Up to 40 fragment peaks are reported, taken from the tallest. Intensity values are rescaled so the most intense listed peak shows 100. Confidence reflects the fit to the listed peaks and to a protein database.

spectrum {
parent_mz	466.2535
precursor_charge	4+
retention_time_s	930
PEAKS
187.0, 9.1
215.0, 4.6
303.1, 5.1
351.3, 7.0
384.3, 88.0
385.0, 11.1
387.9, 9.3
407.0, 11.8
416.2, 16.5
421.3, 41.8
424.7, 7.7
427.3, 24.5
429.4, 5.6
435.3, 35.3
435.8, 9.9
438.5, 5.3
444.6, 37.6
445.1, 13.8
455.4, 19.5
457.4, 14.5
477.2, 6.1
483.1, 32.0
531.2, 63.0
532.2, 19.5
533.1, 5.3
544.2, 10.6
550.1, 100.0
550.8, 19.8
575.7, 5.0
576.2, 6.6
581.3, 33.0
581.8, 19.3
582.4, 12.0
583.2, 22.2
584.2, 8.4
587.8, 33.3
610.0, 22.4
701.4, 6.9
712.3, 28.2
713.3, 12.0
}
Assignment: TLRPDESKPHGIDIQR, 99%
Formula: C79H132N26O26 | Precursor error: +2.3 ppm | Neutral mass: 1860.985 Da | Specificity: one end was not made by the enzyme | Residues the ladder does not order: R3-D5, S7-H10, Q15-R16
What each peak is: a2 = 187.0; b2 = 215.0; y2 = 303.1; y6²⁺ = 351.3; y10³⁺ = 384.3; b11³⁺ = 407.0; y3 = 416.2; y11³⁺ = 427.3; b12³⁺ = 444.6; b8-H2O²⁺ = 455.4; b13³⁺ = 483.1; y4 = 531.2; y14³⁺ = 550.1; y10²⁺ = 576.2; b10²⁺ = 581.3; b5 = 583.2; b5 iso1 = 584.2; y15³⁺ = 587.8; b11²⁺ = 610.0; y6 = 701.4; b6 = 712.3; b6 iso1 = 713.3

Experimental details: Sample details: organism: Homo sapiens; material: blood serum; extract: polymeric IgA1 fraction. Digestion protease: trypsin. The data come from LTQ Orbitrap Velos. Fragment tolerance: 0.5 m/z.